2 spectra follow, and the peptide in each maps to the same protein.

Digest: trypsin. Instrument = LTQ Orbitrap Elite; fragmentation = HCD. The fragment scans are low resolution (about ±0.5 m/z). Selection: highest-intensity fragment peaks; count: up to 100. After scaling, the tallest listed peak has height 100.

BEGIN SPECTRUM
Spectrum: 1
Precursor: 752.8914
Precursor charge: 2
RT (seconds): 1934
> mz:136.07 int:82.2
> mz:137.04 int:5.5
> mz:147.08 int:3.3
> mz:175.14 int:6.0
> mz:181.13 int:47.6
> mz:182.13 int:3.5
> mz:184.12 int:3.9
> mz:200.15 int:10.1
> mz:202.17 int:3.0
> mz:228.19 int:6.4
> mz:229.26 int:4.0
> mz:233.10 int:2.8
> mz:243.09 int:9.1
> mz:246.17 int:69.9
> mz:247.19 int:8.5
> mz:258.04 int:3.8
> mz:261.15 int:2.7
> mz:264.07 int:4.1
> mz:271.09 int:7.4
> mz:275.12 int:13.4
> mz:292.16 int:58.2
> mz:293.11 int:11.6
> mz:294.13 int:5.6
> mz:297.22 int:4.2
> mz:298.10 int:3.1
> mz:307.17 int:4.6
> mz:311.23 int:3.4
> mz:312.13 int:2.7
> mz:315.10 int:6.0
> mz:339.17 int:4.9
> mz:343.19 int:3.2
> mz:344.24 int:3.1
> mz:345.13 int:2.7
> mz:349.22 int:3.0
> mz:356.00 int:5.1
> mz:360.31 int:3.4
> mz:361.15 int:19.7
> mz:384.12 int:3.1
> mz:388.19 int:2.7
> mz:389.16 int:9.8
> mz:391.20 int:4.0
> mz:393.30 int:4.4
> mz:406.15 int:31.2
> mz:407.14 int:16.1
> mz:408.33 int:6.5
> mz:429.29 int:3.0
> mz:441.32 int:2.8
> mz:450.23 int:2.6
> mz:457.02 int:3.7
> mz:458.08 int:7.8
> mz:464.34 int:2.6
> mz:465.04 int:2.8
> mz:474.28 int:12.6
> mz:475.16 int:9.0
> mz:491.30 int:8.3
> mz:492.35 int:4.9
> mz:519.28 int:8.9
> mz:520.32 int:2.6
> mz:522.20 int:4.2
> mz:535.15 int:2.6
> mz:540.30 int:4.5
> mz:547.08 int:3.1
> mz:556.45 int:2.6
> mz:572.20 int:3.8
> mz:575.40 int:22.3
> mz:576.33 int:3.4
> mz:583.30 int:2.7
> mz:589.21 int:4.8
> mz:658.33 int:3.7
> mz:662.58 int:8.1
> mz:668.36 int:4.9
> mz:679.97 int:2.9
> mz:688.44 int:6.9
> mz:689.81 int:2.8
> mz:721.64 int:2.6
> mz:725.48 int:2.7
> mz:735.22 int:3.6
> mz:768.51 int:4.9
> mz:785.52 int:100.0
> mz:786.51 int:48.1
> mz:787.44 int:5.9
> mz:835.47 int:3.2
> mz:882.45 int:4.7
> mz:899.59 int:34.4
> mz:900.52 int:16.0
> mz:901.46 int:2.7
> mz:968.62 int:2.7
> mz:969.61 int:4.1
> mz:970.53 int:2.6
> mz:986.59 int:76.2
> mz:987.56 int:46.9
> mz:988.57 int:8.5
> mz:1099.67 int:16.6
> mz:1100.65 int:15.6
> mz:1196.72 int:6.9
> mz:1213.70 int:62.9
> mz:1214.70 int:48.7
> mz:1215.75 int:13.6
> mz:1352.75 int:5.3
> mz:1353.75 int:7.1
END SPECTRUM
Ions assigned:
175.14 y1
246.17 y2
361.15 y3
474.28 y4
575.40 y5
688.44 y6
785.52 y7
393.30 y7 2+
899.59 y8
986.59 y9
1099.67 y10
1213.70 y11
292.16 b2
406.15 b3
519.28 b4
228.19 y2-H2O
343.19 y3-H2O
768.51 y7-NH3
968.62 y9-H2O
969.61 y9-NH3
1196.72 y11-NH3
662.58 y12-H2O 2+
275.12 b2-NH3
388.19 b3-H2O
389.16 b3-NH3
589.21 b5-NH3
491.30 a4
520.32 b4 isotope
576.33 y5 isotope
786.51 y7 isotope
900.52 y8 isotope
970.53 y9-NH3 isotope
987.56 y9 isotope
1214.70 y11 isotope
Putative peptide: YQNLSNPITIDAR
Assignment confidence: 0.99

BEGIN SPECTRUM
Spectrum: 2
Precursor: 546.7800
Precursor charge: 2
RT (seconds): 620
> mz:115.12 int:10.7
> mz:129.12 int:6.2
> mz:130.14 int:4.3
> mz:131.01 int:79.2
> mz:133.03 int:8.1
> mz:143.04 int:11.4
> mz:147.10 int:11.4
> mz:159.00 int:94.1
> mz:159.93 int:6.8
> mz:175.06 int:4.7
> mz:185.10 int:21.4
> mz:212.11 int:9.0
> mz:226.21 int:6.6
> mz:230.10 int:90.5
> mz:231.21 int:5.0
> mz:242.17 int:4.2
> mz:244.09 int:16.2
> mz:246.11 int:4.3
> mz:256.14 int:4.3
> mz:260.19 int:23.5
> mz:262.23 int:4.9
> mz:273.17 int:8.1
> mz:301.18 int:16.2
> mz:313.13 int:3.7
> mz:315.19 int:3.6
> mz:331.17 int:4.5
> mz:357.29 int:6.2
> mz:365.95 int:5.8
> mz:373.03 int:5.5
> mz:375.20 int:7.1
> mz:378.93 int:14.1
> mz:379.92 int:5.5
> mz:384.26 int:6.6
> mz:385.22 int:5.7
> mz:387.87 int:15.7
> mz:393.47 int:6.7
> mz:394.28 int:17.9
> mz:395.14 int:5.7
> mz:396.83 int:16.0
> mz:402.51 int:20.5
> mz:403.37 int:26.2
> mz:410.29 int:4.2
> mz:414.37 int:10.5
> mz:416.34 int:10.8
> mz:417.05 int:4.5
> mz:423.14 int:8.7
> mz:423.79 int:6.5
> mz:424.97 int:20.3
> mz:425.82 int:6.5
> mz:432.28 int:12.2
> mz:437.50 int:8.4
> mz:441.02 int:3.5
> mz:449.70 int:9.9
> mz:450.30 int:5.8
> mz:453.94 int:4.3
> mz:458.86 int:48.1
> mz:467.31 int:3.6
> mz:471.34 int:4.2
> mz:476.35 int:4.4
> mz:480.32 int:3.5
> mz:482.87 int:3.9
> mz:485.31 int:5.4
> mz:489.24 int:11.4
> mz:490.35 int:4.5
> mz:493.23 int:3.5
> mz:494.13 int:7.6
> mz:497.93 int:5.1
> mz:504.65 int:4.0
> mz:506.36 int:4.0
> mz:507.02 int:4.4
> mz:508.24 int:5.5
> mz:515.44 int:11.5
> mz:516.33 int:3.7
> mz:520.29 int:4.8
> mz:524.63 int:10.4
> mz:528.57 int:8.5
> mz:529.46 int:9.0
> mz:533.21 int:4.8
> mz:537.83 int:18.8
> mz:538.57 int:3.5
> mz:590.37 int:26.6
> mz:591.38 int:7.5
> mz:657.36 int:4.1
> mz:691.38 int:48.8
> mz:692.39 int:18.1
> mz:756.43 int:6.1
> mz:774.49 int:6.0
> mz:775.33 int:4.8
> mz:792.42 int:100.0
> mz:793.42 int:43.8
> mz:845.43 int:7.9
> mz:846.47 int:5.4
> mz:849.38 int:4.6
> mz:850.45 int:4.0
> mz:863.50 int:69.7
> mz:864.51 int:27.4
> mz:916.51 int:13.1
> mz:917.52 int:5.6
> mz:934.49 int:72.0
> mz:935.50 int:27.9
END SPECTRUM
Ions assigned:
147.10 y1
260.19 y2
375.20 y3
489.24 y4
590.37 y5
691.38 y6
792.42 y7
396.83 y7 2+
863.50 y8
432.28 y8 2+
934.49 y9
159.00 b2
230.10 b3
301.18 b4
129.12 y1-H2O
242.17 y2-H2O
357.29 y3-H2O
471.34 y4-H2O
774.49 y7-H2O
845.43 y8-H2O
916.51 y9-H2O
458.86 y9-H2O 2+
212.11 b3-H2O
384.26 b5-H2O
485.31 b6-H2O
131.01 a2
273.17 a4
537.83 parent-H2O 2+
490.35 y4 isotope
591.38 y5 isotope
692.39 y6 isotope
793.42 y7 isotope
864.51 y8 isotope
935.50 y9 isotope
Putative peptide: SAAATTTNDIK
Assignment confidence: 0.99

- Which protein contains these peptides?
  cellulase (Ccel_1655, B8I2L3, Ruminiclostridium cellulolyticum).

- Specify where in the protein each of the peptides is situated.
  SAAATTTNDIK (40-50), YQNLSNPITIDAR (360-372).

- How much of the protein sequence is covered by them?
  The peptides include 24 of the 435 residues of the protein (6%).